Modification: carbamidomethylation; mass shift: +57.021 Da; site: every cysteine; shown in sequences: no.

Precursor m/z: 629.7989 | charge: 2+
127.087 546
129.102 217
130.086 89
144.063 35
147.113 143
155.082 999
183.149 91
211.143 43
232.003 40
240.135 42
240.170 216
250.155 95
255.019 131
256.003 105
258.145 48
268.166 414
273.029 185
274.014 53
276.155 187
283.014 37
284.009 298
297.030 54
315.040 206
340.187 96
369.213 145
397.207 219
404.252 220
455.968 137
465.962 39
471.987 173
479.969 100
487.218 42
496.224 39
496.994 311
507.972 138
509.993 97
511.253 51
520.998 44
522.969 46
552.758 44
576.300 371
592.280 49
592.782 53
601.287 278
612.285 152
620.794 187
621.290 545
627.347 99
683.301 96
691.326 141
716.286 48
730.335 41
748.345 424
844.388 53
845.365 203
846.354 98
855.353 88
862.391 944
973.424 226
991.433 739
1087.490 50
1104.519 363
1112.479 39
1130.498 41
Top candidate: GPLENGDGDKEK (confidence 0.99)
Modifications: none
Molecular formula: C51H83N15O22
Theoretical neutral mass: 1257.5837 Da
Error: -0.4 ppm
Share of listed intensity explained: 77%
Cleavages seen: 10 of 11
Protein match: Polycomb group RING finger protein 2 (PCGF2, P35227)
Position in protein: 149-160
Organism: Homo sapiens
Observed mass: 1257.583 Da
Residues the ladder does not order: G8-D9
What each peak is: 155.082 b2+ | 862.391 y8+ | 991.433 y9+ | 127.087 a2+ | 621.290 prec-NH3++ | 748.345 y7+ | 268.166 b3+ | 576.300 y5+ | 1104.519 y10+ | 601.287 y11++ | 973.424 y9-H2O+ | 404.252 y3+ | 397.207 b4+ | 129.102 y1-H2O+ | 240.170 a3+ | 845.365 y8-NH3+ | 276.155 y2+ | 620.794 prec-H2O++ | 369.213 a4+ | 147.113 y1+ | 691.326 y6+ | 340.187 internal PLE | 683.301 b7+ | 250.155 b3-H2O+ | 183.149 internal PL-CO | 130.086 y1-NH3+ | 855.353 b9+ | 844.388 y8-H2O+ | 592.782 y11-NH3++ | 511.253 b5+ | 1087.490 y10-NH3+ | 592.280 y11-H2O++ | 258.145 y2-H2O+ | 552.758 y10++ | 211.143 internal PL | 487.218 y9-H2O++ | 730.335 y7-H2O+ | 496.224 y9++ | 1112.479 b11+

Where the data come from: The sample material stems from Homo sapiens. Cleavage enzyme: trypsin. Spectra were acquired by HCD fragmentation.